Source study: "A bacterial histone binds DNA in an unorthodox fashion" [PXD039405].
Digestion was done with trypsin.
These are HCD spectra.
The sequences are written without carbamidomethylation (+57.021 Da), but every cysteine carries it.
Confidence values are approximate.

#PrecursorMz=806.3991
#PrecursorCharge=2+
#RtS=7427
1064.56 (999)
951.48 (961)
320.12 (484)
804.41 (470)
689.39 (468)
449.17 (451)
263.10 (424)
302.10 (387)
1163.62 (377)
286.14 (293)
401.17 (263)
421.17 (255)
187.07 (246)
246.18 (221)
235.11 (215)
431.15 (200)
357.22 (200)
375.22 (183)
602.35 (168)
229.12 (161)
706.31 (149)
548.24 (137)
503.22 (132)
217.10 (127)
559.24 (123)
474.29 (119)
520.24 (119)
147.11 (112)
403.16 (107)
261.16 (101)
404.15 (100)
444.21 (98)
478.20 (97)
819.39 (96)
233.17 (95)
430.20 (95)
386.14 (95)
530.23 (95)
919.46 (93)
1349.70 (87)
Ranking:
- FDGEVLFDSGAVEVK (99%)
Modifications: none; Monoisotopic mass: 1610.7828 Da; Cleavages seen: 12 of 14; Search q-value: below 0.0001; Species: Bdellovibrio bacteriovorus
What each peak is:
147.11 y1
187.07 GE internal
229.12 EV internal
233.17 LF-CO internal
235.11 a2
246.18 y2
261.16 LF internal
263.10 b2
286.14 GEV internal
302.10 DGE internal
320.12 b3
357.22 y3-H2O
375.22 y3
401.17 DGEV internal
421.17 a4
431.15 b4-H2O
449.17 b4
474.29 y4
520.24 a5
530.23 b5-H2O
548.24 b5
602.35 y6
689.39 y7
804.41 y8
951.48 y9
1064.56 y10
1163.62 y11
1349.70 y13